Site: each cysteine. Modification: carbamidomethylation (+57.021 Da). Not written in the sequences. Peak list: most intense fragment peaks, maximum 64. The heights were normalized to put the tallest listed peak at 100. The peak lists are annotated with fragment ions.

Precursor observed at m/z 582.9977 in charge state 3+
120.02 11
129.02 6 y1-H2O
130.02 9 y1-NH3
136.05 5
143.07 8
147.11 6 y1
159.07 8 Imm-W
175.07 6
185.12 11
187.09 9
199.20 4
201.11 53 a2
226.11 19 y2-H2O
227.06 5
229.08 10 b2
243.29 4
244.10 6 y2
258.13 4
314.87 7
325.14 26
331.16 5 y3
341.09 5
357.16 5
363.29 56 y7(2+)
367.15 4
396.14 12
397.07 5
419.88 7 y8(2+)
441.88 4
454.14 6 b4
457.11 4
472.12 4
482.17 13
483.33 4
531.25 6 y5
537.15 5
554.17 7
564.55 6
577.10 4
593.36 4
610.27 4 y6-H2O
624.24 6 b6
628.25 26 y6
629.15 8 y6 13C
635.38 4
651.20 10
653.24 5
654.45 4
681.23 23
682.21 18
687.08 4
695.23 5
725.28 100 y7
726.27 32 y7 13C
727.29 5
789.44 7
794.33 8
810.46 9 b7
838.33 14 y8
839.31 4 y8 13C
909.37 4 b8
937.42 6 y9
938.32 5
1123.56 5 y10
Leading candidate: DIPQVAWVLPPSISPK, 99%
Mods: none
Monoisotopic mass: 1745.9716 Da
Precursor mass error: -0.2 ppm
Bond coverage: 11 of 15
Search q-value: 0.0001
From protein: YTH domain-containing protein 1 (Ythdc1, Q9VZQ1)
Organism: Drosophila melanogaster
Measured neutral mass: 1745.971 Da
Residues the ladder does not order: D1-I2, P3-Q4, V5-A6, S12-I13

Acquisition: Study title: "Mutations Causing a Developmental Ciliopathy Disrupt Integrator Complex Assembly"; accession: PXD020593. Species in the dataset: Drosophila melanogaster and Homo sapiens. Protease: trypsin. Acquired on Orbitrap Fusion. Fragment m/z values are accurate only to about 0.5.